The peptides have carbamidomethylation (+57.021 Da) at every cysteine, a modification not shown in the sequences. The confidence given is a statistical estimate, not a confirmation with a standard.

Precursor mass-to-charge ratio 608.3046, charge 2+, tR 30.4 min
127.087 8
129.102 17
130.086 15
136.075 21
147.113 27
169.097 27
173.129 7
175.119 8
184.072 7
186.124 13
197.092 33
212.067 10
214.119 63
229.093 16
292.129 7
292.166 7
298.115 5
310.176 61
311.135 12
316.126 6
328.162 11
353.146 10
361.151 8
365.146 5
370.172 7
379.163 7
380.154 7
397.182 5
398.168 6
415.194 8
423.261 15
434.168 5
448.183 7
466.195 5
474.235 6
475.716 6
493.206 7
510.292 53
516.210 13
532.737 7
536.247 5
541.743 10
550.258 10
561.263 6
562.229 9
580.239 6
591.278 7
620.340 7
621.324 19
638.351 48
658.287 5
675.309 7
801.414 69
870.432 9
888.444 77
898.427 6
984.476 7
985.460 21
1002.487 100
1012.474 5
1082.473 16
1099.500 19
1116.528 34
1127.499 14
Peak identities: 147.113 y1 +K, 310.176 y2 +Y, 423.261 y3 +I, 510.292 y4 +S, 638.351 y5 +Q, 801.414 y6 +Y, 888.444 y7 +S, 1002.487 y8 +N, 1116.528 y9 +N, 214.119 b2 +VN, 328.162 b3 +N, 415.194 b4 +S, 129.102 y1-18, 130.086 y1-17, 292.166 y2-18, 620.340 y5-18, 621.324 y5-17, 870.432 y7-18, 984.476 y8-18, 985.460 y8-17, 1099.500 y9-17, 550.258 y9-17^2+, 197.092 b2-17, 311.135 b3-17, 397.182 b4-18, 398.168 b4-17, 186.124 a2, 229.093 internal NN, 292.129 internal YQ, 298.115 internal NNS-18, 316.126 internal NNS, 361.151 internal SYQ-18, 365.146 internal NSY, 379.163 internal SYQ, 466.195 internal SYQS, 493.206 internal NSYQ, 136.075 imm Y
Call: VNNSYQSIYK (0.99)
Modifications: none
Intensity explained: 79%
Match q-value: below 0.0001
Protein match: GrpE protein homolog (KIW84_032845, A0A9D4XVC0)
Protein's organism: Pisum sativum

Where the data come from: The biological material was derived from Lathyrus oleraceus. Sample conditions: material: chloroplast membrane fraction; extract: sucrose gradient membrane fraction, in-gel tryptic digest. The enzyme used for digestion was trypsin. For these measurements the instrument was Orbitrap Eclipse.